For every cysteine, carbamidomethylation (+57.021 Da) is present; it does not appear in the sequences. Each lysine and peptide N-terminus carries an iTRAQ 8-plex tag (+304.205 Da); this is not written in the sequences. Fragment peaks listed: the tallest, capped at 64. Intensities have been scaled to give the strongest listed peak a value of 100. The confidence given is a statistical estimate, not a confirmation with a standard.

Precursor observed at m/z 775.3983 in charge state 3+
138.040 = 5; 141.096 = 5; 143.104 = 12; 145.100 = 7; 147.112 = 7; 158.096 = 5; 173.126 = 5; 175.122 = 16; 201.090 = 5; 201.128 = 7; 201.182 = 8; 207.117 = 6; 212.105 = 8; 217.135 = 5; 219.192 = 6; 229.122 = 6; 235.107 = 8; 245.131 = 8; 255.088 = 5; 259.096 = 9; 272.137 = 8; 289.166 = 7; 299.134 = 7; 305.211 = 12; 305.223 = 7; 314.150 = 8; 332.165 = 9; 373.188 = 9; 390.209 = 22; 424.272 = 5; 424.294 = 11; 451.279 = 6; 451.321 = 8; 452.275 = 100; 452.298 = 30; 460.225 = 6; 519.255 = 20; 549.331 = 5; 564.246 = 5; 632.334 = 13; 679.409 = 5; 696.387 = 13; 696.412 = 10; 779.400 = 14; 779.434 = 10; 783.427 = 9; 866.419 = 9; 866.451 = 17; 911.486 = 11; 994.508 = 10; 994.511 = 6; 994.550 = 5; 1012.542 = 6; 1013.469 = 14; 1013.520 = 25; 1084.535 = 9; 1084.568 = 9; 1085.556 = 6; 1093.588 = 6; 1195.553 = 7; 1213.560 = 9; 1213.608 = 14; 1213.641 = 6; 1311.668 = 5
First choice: FPFSQTVEAFSFLETNR
Confidence in the match: confident
Mods: only the fixed ones
Chemical formula: C101[13C]7H158N25[15N]O31
Monoisotopic mass: 2323.1792 Da
Intensity explained: 55%
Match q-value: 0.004
Protein match: Enoyl reductase (ER) domain-containing protein (Ahy_B06g085054, A0A444YTE4)
Specificity: one end was not made by the enzyme
Annotated peaks:
175.122  y1
289.166  y2
390.209  y3
519.255  y4
632.334  y5
779.400  y6
866.451  y7
1013.520  y8
1084.535  y9
1213.608  y10
452.275  b1
549.331  b2
696.412  b3
783.427  b4
911.486  b5
1012.542  b6
1311.668  b9
272.137  y2-17
373.188  y3-17
1195.553  y10-18
994.511  b6-18
1093.588  b7-18
424.294  a1
235.107  int FS
305.211  tag ion

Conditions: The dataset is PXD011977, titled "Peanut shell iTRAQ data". Sample origin: Arachis hypogaea. Sample conditions: run type: fraction series; material: shell; extract: high-pH reversed-phase peptide fraction; itraq channels: mixed treatment conditions. enzyme=trypsin. Mass spectrometer: TripleTOF 5600.